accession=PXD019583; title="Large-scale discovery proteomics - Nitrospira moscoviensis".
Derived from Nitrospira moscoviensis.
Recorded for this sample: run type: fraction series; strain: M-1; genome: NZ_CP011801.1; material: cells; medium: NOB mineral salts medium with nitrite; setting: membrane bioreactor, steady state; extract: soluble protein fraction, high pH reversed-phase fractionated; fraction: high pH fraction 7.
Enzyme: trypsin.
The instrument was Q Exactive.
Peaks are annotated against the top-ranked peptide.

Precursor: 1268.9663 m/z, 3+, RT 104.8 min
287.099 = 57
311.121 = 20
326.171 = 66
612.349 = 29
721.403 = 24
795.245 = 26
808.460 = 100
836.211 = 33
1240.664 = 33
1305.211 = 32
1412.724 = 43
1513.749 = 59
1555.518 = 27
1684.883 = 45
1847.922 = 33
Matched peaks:
y5: 612.349
y7 +PV: 808.460
y11: 1240.664
y13 +GD: 1412.724
y14 +T: 1513.749
b3 +NDG: 287.099
PEV internal: 326.171
Peptide candidates: {"NDGINETLSFLASPEVVTAYAVTGDLGFDPVHQTVK": "tentative"}
Measured neutral mass: 3803.877 Da